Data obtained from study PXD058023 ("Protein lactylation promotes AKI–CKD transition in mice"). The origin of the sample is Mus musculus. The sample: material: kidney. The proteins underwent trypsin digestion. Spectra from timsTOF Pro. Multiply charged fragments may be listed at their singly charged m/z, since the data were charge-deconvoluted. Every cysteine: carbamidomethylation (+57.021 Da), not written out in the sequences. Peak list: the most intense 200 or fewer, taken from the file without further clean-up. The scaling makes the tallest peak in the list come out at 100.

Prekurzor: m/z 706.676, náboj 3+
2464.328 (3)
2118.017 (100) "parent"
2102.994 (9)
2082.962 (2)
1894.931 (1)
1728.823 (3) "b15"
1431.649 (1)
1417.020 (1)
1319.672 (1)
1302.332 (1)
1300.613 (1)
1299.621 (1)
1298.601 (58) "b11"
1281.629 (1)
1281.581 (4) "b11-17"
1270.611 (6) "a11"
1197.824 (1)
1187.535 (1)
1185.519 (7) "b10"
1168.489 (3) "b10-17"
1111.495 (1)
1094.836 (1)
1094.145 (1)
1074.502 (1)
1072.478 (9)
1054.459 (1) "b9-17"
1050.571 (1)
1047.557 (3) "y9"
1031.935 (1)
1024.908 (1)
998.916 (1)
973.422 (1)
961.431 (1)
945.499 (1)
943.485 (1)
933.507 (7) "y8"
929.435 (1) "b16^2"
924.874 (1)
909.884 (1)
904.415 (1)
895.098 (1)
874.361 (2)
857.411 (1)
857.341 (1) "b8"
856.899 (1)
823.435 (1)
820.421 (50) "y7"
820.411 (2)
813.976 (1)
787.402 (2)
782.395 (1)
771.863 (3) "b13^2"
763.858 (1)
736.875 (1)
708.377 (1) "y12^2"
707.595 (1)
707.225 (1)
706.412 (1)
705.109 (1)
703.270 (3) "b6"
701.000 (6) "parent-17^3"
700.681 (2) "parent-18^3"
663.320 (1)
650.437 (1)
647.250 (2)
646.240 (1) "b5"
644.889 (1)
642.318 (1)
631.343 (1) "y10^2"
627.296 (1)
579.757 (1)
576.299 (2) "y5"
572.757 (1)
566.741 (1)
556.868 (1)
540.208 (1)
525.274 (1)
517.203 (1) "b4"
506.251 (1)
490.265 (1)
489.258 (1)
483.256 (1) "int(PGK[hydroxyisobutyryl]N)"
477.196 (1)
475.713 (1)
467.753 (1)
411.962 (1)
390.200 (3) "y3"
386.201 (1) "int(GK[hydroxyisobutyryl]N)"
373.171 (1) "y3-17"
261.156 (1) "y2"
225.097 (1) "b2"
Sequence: SHYEEGPGK[hydroxyisobutyryl]NLPFSVENK
Confidence in the match: 40%
Could also be: anything else - 60%
Precursor neutral mass: 2117.006 Da